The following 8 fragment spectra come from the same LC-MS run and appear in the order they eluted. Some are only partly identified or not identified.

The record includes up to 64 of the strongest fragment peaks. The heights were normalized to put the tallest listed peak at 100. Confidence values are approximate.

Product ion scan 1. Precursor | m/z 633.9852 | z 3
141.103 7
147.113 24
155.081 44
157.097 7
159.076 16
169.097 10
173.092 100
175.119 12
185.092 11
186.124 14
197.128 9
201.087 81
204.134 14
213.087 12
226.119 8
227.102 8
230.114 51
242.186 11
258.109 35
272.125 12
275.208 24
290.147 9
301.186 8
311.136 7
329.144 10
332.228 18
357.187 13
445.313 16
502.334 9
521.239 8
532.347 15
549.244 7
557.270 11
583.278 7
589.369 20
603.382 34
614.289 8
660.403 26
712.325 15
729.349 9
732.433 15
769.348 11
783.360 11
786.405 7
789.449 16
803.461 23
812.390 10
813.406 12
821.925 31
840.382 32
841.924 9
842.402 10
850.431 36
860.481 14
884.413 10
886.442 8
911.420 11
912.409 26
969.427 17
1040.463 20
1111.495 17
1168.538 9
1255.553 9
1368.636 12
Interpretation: unidentified

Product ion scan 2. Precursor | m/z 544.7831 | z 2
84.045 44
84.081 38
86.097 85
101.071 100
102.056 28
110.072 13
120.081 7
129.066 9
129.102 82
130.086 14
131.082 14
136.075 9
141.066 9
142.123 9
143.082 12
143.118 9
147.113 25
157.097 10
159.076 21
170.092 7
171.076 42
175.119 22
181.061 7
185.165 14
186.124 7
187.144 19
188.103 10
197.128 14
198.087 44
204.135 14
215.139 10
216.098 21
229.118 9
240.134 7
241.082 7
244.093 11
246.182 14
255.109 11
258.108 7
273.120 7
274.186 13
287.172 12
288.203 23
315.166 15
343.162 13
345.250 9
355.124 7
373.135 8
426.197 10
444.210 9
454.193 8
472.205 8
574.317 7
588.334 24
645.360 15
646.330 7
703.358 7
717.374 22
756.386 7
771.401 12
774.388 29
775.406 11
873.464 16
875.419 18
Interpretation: ASGVEGAD(cam)VVK (confidence 70%); else something else (confidence 30%)
Peak annotations: Imm-E-H2O 84.045, Imm-K-NH3 84.081, Imm-E 102.056, y1-H2O 129.102, y1-NH3 130.086, a2 131.082, b2-H2O 141.066, y1 147.113, b2 159.076, a3 188.103, b3-H2O 198.087, b3 216.098, y2 246.182, int(EGA) 258.108, a4 287.172, b4 315.166, int(AD(cam)V) 343.162, y3 345.250, b5-H2O 426.197, b5 444.210, y5 588.334, y6 645.360, y7-H2O 756.386, y8 873.464

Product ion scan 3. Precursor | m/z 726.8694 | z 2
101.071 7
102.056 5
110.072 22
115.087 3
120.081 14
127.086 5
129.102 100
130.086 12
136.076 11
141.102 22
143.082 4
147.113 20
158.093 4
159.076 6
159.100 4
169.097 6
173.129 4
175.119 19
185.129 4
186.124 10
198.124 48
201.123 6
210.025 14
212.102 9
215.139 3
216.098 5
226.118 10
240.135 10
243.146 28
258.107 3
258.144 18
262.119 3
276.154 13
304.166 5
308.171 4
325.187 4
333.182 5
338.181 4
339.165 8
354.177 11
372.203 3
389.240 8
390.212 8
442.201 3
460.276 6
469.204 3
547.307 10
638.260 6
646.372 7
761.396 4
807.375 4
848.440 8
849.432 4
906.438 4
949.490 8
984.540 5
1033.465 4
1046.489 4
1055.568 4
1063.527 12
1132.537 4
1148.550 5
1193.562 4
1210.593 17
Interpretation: (cam)-GKFNTSDVSAIEK (confidence 60%); else GK(cam)FNTSDVSAIEK (confidence 10%); else something else (confidence 30%)
Same sequence; the site is what is uncertain.
Peak annotations (top candidate): Imm-E 102.056, Imm-F 120.081, y1-H2O 129.102, y1-NH3 130.086, y1 147.113, b2-NH3 226.118, b2 243.146, y2-H2O 258.144, y2 276.154, b3-H2O 372.203, y3 389.240, b3 390.212, y4 460.276, y5 547.307, y6 646.372, y7 761.396, b7 807.375, y8 848.440, b8 906.438, y9 949.490, b10-H2O 1046.489, y10 1063.527, y11-NH3 1193.562, y11 1210.593

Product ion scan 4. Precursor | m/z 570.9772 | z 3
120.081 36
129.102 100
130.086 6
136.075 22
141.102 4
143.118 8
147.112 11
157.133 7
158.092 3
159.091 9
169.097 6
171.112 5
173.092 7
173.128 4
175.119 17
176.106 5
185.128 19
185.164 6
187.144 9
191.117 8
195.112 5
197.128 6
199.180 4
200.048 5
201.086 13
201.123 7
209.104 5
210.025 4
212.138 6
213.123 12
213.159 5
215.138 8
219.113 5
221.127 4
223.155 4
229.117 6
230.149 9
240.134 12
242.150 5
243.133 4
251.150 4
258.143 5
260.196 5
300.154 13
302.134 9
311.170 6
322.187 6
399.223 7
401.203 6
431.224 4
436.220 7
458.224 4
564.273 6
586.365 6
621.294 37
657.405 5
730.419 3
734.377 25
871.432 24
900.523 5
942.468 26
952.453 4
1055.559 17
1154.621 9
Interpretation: (cam)-VTAEVVLAHLGGGSTSR (confidence 70%); else something else (confidence 30%)
Peak annotations: a1 129.102, int(LG-CO) 143.118, int(LA-CO) 157.133, y1-NH3 158.092, int(LG) 171.112, int(TA) 173.092, y1 175.119, int(LA) 185.128, int(VL-CO) 185.164, int(AE) 201.086, int(EV-CO) 201.123, int(AH) 209.104, int(VL) 213.159, int(HL-CO) 223.155, int(EV) 229.117, a2 230.149, b2-H2O 240.134, int(HL) 251.150, b2 258.143, int(AEV) 300.154, int(TAE) 302.134, b3-H2O 311.170, int(LAH) 322.187, int(AEVV) 399.223, int(TAEV) 401.203, y9++ 436.220, b4 458.224, y6 564.273, y7 621.294, y8 734.377, y9 871.432, y10 942.468, y11 1055.559, y12 1154.621

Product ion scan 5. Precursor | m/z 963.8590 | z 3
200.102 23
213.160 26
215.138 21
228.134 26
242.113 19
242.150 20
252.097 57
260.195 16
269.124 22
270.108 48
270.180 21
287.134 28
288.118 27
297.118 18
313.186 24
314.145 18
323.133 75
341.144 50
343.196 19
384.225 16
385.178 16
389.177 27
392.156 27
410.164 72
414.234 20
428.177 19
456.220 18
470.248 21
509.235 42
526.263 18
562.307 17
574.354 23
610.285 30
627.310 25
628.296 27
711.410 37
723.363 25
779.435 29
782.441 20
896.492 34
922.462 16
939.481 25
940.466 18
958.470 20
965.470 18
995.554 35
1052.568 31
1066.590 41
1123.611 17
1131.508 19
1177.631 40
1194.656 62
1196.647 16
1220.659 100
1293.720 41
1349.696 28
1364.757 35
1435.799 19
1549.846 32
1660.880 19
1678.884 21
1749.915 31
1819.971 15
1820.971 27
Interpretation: (cam)-QTASVTLQAIAAQNAAVQAVNAHSNILK (confidence 35%); else something else (confidence 65%)
Peak annotations: int(QA) 200.102, int(TL) 215.138, int(VQ) 228.134, int(LQ) 242.150, y2 260.195, b2-H2O 269.124, b2-NH3 270.108, b2 287.134, int(LQA) 313.186, int(AQN) 314.145, b3-NH3 341.144, int(TLQ) 343.196, int(QAIA) 384.225, int(AAQN) 385.178, int(TLQA) 414.234, b4-NH3 428.177, b5-H2O 526.263, y5 574.354, b6-H2O 627.310, b6-NH3 628.296, y6 711.410, y7 782.441, y8 896.492, b9-H2O 939.481, b9-NH3 940.466, y9 995.554, b10-H2O 1052.568, y10 1066.590, b11-H2O 1123.611, y11-NH3 1177.631, y11 1194.656, y12 1293.720, y13 1364.757, y14 1435.799, y15 1549.846, y16-NH3 1660.880, b17-NH3 1678.884, y18 1819.971, y18 iso1 1820.971

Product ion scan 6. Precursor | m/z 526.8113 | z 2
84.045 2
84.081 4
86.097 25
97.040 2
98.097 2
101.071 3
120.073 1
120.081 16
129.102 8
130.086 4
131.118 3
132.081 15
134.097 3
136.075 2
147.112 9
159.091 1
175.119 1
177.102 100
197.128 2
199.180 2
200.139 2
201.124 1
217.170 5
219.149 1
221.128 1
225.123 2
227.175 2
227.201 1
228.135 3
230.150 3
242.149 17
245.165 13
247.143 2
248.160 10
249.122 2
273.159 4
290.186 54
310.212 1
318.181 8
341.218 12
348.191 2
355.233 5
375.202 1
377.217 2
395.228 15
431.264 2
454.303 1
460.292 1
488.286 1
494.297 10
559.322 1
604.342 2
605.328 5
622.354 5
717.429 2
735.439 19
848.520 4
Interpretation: (cam)-FLLQVFTK (confidence 90%)
Share of listed intensity explained: 86%
Peak annotations: Imm-Q-NH3 84.045, Imm-K-NH3 84.081, Imm-L/I 86.097, Imm-Q 101.071, Imm-F 120.081, y1-H2O 129.102, y1-NH3 130.086, y1 147.112, a1 177.102, int(LL-CO) 199.180, int(QV-CO) 200.139, int(VF-CO) 219.149, int(FT-CO) 221.128, int(LL) 227.175, int(QV) 228.135, y2-H2O 230.150, int(LQ) 242.149, int(VF) 247.143, y2 248.160, int(FT) 249.122, a2 290.186, b2 318.181, int(LQV) 341.218, int(VFT) 348.191, int(LLQ) 355.233, int(QVF) 375.202, y3-H2O 377.217, y3 395.228, b3 431.264, int(LLQV) 454.303, int(LQVF) 488.286, y4 494.297, b4 559.322, y5-H2O 604.342, y5-NH3 605.328, y5 622.354, y6-H2O 717.429, y6 735.439, y7 848.520

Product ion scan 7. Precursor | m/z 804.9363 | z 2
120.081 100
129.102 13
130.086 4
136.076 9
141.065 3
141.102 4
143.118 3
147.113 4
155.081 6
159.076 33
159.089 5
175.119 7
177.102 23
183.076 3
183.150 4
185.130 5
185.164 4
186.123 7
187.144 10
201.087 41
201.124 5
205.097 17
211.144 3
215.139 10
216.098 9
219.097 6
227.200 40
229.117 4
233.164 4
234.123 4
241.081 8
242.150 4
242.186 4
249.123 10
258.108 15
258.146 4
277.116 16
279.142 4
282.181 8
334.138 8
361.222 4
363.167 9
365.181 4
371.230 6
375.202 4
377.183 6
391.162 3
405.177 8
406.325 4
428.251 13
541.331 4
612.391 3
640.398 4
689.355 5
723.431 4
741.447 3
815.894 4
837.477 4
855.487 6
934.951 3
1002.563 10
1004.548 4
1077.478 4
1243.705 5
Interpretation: (cam)-LKEIVTNFLAGFEA (confidence 60%); else LKE(cam)IVTNFLAGFEA (confidence 15%); else something else (confidence 25%)
Same sequence; the site is what is uncertain.
Peak annotations (top candidate): Imm-F 120.081, a1 143.118, y2-H2O 201.087, y2 219.097, int(LAG) 242.150, b2-NH3 282.181, int(GFE) 334.138, int(TNF) 363.167, int(KEI) 371.230, int(NFL) 375.202, y4-H2O 405.177, b3 428.251, b4 541.331, b5 640.398, b6-H2O 723.431, b6 741.447, b7-H2O 837.477, b7 855.487, b8 1002.563, b11 1243.705

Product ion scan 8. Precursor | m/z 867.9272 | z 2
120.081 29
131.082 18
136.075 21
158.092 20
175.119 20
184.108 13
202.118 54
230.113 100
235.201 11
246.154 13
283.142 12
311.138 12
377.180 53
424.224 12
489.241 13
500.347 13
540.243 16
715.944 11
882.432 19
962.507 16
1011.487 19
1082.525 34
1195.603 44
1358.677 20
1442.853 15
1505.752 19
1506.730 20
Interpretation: (cam)-TAFYLAEFFVNEAR (confidence 65%); else something else (confidence 35%)
Peak annotations: Imm-F 120.081, a1 131.082, Imm-Y 136.075, y1-NH3 158.092, y1 175.119, a2 202.118, b2 230.113, y2 246.154, int(FY-CO) 283.142, int(FY) 311.138, b3 377.180, int(FYL) 424.224, y4 489.241, b4 540.243, y8 1011.487, y9 1082.525, y10 1195.603, y11 1358.677, y12 1505.752

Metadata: Species: Homo sapiens. Conditions of this sample: run type: fraction series; strain: 143B osteosarcoma-derived cybrid; genotype: lacking mitochondrial MT-CO1 (Cox1); extract: blue-native gel slice, in-gel tryptic digest; fraction: 32. Proteolytic enzyme: trypsin. Measured on Q Exactive (HCD).